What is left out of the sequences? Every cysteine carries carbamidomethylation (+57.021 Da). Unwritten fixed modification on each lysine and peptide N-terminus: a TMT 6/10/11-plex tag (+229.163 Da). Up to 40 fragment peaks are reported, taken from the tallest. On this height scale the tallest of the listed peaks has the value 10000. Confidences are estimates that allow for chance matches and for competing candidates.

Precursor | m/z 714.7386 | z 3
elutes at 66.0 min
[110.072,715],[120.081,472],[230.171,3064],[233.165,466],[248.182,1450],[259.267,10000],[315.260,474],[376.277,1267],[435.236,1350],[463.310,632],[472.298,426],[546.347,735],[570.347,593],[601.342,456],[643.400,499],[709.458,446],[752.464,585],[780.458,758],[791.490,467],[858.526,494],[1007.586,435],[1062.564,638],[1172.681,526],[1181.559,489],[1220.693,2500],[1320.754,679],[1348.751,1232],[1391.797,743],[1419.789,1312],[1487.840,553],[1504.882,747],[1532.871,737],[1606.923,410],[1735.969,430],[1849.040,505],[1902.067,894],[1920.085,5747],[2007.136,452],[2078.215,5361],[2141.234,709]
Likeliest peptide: LEEFKDQALM(+15.99)SK - 99%
PTMs: oxidation on M10
Monoisotopic mass: 2141.2011 Da
Mass error: -3.3 ppm
Intensity explained: 33%
Bond coverage: 8 of 11
Protein's organism: Bacillus subtilis
Precursor neutral mass: 2141.194 Da
Order not fixed by the main ion series: L1-E2, F4-D6
Identified fragments: 376.277 -> y1; 463.310 -> y2; 472.298 -> b2; 601.342 -> b3; 1220.693 -> b6; 1348.751 -> b7; 1419.789 -> b8; 1532.871 -> b9; 546.347 -> y3-CH4SO; 858.526 -> y6-CH4SO; 1606.923 -> y10-CH4SO; 1735.969 -> y11-CH4SO; 315.260 -> a1; 1320.754 -> a7; 1391.797 -> a8; 1504.882 -> a9; 120.081 -> imm F; 230.171 -> cleaved tag

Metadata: Derived from Bacillus subtilis PY79. Conditions of this sample: strain: PY79; material: mature spores; extract: high pH reversed-phase peptide fraction; fraction: 6. Enzyme used for proteolysis: trypsin. Run on Orbitrap Fusion.